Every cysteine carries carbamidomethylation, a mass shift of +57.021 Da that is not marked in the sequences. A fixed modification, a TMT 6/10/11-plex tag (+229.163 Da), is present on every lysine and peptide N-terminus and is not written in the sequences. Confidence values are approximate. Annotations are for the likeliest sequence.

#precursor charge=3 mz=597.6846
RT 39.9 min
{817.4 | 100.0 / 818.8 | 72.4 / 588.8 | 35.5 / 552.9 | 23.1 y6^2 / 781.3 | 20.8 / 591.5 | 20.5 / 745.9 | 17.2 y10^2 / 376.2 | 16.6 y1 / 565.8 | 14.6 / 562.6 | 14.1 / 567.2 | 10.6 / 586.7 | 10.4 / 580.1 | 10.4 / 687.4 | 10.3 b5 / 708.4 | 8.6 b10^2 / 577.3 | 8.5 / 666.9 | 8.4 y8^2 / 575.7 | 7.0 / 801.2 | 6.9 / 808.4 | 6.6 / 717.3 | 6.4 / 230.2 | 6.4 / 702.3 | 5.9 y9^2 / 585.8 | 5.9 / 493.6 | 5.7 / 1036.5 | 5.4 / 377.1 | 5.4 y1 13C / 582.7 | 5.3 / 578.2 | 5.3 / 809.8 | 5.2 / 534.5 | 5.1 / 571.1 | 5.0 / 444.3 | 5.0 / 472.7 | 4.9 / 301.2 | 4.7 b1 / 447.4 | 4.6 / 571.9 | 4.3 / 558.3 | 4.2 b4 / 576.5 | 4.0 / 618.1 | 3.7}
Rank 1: ASAVECGGPKK
Confidence in the match: 99%
Alternatives: none found
Modifications: only the fixed ones
Chemical formula: C69[13C]12H138N17[15N]3O22S
Share of listed intensity explained: 20%
Protein: Rab-3A-interacting protein (Rab3ip, Q68EF0)
Order not fixed by the main ion series: C6-K10

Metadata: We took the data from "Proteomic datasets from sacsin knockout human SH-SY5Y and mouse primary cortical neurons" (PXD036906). Organism of origin: Mus musculus. Digestion protease: trypsin. MS2 fragmentation method: CID. Fragment tolerance: 0.5 m/z.